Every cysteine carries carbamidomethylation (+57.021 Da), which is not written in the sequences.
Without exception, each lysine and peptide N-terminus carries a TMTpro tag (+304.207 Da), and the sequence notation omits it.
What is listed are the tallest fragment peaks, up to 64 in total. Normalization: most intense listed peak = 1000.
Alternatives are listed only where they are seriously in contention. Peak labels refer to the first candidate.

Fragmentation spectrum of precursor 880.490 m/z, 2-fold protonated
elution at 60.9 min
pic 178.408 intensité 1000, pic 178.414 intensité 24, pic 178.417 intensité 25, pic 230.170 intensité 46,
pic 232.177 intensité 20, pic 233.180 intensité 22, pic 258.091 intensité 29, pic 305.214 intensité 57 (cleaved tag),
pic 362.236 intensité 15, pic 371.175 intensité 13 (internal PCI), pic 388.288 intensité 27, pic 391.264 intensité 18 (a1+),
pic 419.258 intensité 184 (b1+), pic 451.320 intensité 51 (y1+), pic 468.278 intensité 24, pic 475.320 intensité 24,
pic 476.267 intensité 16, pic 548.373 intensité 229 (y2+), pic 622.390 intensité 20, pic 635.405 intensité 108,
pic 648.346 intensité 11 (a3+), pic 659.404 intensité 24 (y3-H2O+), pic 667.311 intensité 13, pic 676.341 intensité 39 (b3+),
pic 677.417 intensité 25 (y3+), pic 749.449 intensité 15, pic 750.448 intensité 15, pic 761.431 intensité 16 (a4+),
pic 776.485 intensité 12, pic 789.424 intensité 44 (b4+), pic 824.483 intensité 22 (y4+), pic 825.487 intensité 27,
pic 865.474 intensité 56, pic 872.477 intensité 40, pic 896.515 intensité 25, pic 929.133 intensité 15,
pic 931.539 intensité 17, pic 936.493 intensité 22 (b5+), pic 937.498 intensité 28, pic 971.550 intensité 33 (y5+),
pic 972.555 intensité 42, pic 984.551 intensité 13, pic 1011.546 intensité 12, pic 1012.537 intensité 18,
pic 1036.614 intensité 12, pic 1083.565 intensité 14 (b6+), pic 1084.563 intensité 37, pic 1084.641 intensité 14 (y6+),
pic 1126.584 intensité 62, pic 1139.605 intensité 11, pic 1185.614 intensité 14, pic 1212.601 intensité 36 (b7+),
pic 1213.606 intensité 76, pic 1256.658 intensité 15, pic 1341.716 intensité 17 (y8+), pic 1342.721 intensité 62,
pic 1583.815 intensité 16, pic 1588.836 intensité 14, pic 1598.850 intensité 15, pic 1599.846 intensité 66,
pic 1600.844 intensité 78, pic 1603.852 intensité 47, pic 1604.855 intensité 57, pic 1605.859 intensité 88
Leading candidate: NPCIFFEPK
Certainty: confident
Also possible: none in contention
Modifications: only the fixed ones | Chemical formula: C70[13C]14H128N14[15N]4O20S | Monoisotopic mass: 1758.9624 Da | Share of listed intensity explained: 26% | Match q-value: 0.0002 | Species: Homo sapiens | Measured neutral mass: 1758.965 Da | Order not shown by the fragments: P2-C3

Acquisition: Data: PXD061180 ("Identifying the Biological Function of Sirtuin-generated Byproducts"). Sample source (organism): Homo sapiens. Sample conditions: strain: HCT116; material: cell lysate; extract: soluble fraction after 48-58 °C heat gradient; multiplexed treatments: water control, O-acetyl-ADP-ribose, ADP-ribose, nicotinamide, NAD, AMP (1 mM each). Proteins were digested with trypsin. Run on Orbitrap Fusion Lumos, fragmented with HCD.